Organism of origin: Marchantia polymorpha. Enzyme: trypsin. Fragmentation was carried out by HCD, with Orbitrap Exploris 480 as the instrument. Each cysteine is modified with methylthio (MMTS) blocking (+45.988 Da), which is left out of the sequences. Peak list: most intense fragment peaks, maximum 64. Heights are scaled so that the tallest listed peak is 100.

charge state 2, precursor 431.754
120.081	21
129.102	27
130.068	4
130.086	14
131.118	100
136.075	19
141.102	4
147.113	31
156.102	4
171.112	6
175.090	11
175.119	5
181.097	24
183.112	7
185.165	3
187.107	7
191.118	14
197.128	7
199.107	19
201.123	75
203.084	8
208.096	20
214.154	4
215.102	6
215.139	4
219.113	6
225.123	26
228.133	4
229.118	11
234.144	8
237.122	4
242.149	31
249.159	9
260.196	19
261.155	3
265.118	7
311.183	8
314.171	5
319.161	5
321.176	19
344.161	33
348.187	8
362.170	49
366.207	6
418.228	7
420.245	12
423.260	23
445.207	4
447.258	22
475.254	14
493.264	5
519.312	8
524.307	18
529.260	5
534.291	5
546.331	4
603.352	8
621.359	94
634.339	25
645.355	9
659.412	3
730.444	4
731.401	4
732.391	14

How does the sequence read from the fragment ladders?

Precursor at m/z 431.754 and 2+, hence neutral mass 861.493 Da.

y ions in order from the C-terminus, measured from water plus a proton (19.018):
y1 147.113: +128.095 = K
y2 260.196: +113.083 = L/I
y3 423.260: +163.064 = Y
y4 524.307: +101.047 = T
y5 621.359: +97.052 = P
Last y ion to whole peptide (MH+): 241.14 = possibly L/I + Q (order not shown)

Combined: [gap 241.14]PTYLK. These steps give only the mass of each gap. Mass does not tell L from I, so L stands for either.

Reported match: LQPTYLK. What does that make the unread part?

241.14 = LQ (calculated 241.143)
The whole peptide comes to 861.496 Da, against 861.493 measured.

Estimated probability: 0.95
Matched peaks: 147.113 y1, 260.196 y2, 423.260 y3, 524.307 y4, 621.359 y5, 311.183 y5 2+, 242.149 b2, 129.102 y1-H2O, 130.086 y1-NH3, 603.352 y5-H2O, 731.401 y6-H2O, 732.391 y6-NH3, 366.207 y6-H2O 2+, 225.123 b2-NH3, 214.154 a2, 344.161 PTY-H2O internal, 362.170 PTY internal, 475.254 PTYL internal, 136.075 imm(Y)